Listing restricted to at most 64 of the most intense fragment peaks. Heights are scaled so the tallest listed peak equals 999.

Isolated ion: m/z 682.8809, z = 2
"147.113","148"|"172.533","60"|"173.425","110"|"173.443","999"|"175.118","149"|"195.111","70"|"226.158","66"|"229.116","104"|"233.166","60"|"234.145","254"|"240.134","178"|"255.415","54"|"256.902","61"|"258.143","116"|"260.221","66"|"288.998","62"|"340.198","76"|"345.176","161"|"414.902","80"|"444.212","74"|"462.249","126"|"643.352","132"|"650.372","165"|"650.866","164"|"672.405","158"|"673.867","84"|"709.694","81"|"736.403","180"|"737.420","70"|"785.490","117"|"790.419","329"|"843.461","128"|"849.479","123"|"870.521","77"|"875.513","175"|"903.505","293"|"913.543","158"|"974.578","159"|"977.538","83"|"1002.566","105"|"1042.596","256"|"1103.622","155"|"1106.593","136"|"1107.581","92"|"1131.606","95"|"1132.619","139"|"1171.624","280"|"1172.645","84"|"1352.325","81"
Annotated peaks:
y1 +K 147.113
y2 +S 234.145
y4 +VE 462.249
b7 643.352
b8 +F 790.419
b9 +I 903.505
b10 +V 1002.566
b11 +E 1131.606
y3-H2O 345.176
a9 875.513
a10 974.578
a11 1103.622
prec-H2O^2+ 673.867
Rank 1: GLRGTSAFIVESK
Confidence in the match: 99%
Close rivals: none in contention
Modifications: none | Precursor mass error: +0.9 ppm | Intensity explained: 31% | Cleavages seen: 6 of 12 | From protein: Acyl-CoA dehydrogenase, short-chain specific (acdB, Q188I5) | Protein positions: 175-187 | Taxon: Clostridioides difficile | Measured neutral mass: 1363.747 Da

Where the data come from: Organism: Clostridioides difficile 630. Sample conditions: strain: 630; material: cell lysate; extract: RNA-bait pull-down eluate (streptavidin beads). Cleavage enzyme: trypsin. Acquisition details: instrument Orbitrap Fusion, fragmentation HCD.